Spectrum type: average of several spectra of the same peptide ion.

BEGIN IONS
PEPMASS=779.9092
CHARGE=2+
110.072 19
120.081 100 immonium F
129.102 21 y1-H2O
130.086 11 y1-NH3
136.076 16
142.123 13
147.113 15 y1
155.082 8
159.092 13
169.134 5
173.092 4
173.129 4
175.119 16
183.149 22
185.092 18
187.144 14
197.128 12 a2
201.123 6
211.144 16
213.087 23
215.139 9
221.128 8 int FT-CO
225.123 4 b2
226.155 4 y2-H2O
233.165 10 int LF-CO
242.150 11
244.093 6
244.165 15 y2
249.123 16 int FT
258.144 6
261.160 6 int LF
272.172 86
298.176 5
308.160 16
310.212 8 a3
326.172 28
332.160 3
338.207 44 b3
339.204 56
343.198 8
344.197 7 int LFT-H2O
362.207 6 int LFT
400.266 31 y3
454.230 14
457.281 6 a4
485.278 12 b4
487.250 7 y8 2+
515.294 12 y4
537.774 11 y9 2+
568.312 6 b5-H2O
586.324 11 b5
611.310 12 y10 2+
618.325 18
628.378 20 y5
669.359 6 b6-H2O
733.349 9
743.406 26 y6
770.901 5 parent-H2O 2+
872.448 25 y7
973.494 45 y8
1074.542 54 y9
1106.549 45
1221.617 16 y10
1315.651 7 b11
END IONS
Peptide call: Q(pyro)ILFTTEDIDRPK
P(correct): 0.99
PTMs: cyclisation to pyroglutamate on Q1 | Monoisotopic mass: 1557.8039 Da | Share of listed intensity explained: 54% | Protein: Sulfur carrier protein ThiS adenylyltransferase (thiF, P30138) | Order not shown by the fragments: Q1-I2

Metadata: The sample was sourced from Escherichia coli. Dissociation method: HCD.